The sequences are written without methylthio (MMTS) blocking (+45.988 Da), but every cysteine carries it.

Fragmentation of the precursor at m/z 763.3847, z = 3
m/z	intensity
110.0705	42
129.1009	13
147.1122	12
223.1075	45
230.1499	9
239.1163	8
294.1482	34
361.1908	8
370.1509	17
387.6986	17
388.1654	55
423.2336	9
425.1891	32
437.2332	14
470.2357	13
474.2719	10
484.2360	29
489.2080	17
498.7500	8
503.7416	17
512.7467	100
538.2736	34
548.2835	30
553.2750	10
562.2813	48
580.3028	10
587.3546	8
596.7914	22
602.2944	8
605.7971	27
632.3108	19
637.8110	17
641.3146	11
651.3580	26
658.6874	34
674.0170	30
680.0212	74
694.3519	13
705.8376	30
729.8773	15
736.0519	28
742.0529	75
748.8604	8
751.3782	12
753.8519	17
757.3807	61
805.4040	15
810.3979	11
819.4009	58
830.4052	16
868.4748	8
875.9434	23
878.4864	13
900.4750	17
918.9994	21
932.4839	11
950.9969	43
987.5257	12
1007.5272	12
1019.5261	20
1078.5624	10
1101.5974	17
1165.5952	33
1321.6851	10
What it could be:
1. SYHTLIDHGVSAENIILMM[+15.9949]K | 95%
2. SYHTLIDHGVSAENIILM[+15.9949]MK | 5%
These differ only in where the modification sits.
PTMs: oxidation on M19 | Chemical formula: C100H162N26O31S2 | Calculated mass: 2287.1341 Da | Share of listed intensity explained: 83% | Backbone bonds with an ion: 16 of 19 | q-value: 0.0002
Matched peaks under the best match:
mz,ion
110.07,immonium H
129.10,y1-18
147.11,y1
223.11,a2
230.15,y2-64
239.12,int HT
294.15,y2
361.19,y3-64
370.15,b3-18
388.17,b3
425.19,y3
474.27,y4-64
484.24,b8^2
489.21,b4
503.74,b9-18^2
512.75,b9^2
538.27,y4
553.28,b10-18^2
562.28,b10^2
596.79,b11-18^2
602.29,b5
605.80,b11^2
632.31,b12-18^2
641.31,b12^2
651.36,y5
680.02,y18^3
705.84,b13^2
729.88,y13^2
742.05,p-64^3
753.85,b14-18^2
757.38,p-18^3
810.40,b15-18^2
819.40,b15^2
830.41,b7
868.47,y16-64^2
875.94,b16^2
878.49,y7
900.48,y16^2
919.00,y17-64^2
932.48,b17^2
951.00,y17^2
987.53,y18-64^2
1007.53,y8
1019.53,y18^2
1078.56,y9
1101.60,y10-64
1165.60,y10
1321.69,y12

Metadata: Source species: Heligmosomoides polygyrus bakeri. Sample details: material: excretory-secretory products; time: L4 stage (6 days post infection). Cleaved with trypsin. The data come from LTQ Orbitrap Elite.